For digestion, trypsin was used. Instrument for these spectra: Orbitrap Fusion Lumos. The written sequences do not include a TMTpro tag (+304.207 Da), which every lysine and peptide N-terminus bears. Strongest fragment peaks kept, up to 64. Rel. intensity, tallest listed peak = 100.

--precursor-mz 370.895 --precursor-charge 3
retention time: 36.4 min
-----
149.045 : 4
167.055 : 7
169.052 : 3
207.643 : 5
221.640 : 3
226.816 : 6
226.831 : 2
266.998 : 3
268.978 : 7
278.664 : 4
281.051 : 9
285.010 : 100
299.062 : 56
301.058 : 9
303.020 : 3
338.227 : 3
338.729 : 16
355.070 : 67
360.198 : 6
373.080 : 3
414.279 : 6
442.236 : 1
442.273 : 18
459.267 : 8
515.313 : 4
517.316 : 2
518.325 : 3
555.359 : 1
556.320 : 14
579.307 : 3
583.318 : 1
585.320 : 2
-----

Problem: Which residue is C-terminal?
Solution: R, that is, arginine.

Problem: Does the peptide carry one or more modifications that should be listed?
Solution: No, there is none to report.

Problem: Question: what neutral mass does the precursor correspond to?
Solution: 1109.663 Da, calculated as (m/z − 1.00728) × 3.

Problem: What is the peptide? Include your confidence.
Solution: HLPVGQR - 98%

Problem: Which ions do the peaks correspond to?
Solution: 221.640: b1++, 278.664: y5++, 360.198: y3, 414.279: a1, 442.236: y4-NH3, 442.273: b1, 459.267: y4, 555.359: b2, 556.320: y5

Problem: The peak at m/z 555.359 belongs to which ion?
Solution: Assignment for m/z 555.359: b2, i.e. the first 2 residues (HL), charge 1+.

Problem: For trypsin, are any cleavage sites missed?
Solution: Missed cleavages: none.

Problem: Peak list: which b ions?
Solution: b1 and b2.

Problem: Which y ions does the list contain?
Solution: y3, y4 and y5.